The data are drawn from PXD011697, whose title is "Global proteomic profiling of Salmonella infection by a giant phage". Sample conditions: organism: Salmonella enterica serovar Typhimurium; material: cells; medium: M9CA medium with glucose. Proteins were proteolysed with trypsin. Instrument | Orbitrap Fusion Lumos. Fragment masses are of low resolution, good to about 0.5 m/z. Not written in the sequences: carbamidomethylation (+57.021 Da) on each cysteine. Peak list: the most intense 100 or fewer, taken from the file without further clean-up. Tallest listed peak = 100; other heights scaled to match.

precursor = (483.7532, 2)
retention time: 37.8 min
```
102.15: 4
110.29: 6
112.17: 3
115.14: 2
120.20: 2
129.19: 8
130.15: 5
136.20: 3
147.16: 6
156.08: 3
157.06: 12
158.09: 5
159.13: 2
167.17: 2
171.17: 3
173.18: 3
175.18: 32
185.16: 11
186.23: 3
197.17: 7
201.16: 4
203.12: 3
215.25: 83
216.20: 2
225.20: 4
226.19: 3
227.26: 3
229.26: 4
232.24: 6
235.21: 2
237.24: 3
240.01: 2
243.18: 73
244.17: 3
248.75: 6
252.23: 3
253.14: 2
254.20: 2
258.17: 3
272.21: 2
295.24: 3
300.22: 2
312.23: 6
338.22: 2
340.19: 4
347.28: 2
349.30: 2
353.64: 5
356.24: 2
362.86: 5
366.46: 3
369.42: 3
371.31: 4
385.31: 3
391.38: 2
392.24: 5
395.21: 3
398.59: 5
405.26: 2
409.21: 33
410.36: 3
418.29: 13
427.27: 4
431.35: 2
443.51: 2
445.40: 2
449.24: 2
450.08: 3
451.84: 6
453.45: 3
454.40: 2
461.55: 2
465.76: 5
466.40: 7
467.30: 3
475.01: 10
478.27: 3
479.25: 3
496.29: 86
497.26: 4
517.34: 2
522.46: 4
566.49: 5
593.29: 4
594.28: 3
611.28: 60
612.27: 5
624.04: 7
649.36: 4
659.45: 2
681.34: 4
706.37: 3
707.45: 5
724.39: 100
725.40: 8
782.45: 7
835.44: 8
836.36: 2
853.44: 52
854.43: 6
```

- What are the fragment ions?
  175.18 = y1; 312.23 = y2; 409.21 = y3; 496.29 = y4; 611.28 = y5; 724.39 = y6; 853.44 = y7; 243.18 = b2; 356.24 = b3; 157.06 = y1-18; 392.24 = y3-17; 478.27 = y4-18; 479.25 = y4-17; 593.29 = y5-18; 706.37 = y6-18; 835.44 = y7-18; 418.29 = y7-18^2; 225.20 = b2-18; 338.22 = b3-18; 215.25 = a2; 475.01 = precursor-18^2; 410.36 = y3 13C; 497.26 = y4 13C; 612.27 = y5 13C; 725.40 = y6 13C; 854.43 = y7 13C

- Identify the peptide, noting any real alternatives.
  IEIDSPHR, 99%

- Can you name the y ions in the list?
  y1, y2, y3, y4, y5, y6 and y7.

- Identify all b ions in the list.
  b2 and b3.

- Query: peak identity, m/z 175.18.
  The ion y1 accounts for m/z 175.18: the last residue (R), charge 1+.

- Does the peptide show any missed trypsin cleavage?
  There are none.